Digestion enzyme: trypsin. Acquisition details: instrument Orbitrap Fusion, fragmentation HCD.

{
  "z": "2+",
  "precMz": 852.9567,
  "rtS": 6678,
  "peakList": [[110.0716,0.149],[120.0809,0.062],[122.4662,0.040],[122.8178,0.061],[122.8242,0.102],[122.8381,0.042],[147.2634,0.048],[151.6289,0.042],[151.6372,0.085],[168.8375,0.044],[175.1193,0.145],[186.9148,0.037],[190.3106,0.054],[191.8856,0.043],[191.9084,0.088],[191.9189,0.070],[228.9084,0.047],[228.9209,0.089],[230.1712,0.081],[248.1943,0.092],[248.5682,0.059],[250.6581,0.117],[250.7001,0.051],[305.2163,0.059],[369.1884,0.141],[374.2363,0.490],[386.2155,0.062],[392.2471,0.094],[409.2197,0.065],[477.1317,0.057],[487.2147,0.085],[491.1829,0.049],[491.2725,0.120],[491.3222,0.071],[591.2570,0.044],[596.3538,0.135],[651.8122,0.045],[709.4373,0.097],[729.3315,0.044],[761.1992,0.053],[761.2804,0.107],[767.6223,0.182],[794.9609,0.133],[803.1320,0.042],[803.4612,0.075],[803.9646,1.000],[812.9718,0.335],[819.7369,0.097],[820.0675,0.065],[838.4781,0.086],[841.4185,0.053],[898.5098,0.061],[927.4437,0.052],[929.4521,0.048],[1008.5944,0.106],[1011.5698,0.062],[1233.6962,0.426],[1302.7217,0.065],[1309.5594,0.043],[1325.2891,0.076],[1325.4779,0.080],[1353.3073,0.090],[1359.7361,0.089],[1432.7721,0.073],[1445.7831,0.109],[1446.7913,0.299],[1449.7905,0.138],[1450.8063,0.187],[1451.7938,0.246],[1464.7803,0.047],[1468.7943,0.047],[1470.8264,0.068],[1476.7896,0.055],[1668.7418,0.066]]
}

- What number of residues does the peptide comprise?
  12 amino acid residues.

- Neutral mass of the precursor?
  From (m/z − 1.00728) × 2 we get 1703.899 Da.

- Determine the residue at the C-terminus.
  Arginine, R.

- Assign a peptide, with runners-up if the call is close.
  (tmtpro)-S(ph)PQGLELPLPNR [near certain, 99%]

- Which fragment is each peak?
  - y1, 175.1193
- whole tag, 305.2163
- y3-NH3, 369.1884
- y3, 386.2155
- y5, 596.3538
- y6, 709.4373
- prec-H3PO4²⁺, 803.9646
- y7, 838.4781
- y9, 1008.5944
- y11, 1233.6962

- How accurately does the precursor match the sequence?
  Since the calculated m/z is 852.9539, the error works out to +3.3 ppm.

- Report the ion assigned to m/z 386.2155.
  m/z 386.2155, ion y3, the last 3 residues (PNR), charge 1+.

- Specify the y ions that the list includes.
  y1, y3, y5, y6, y7, y9 and y11.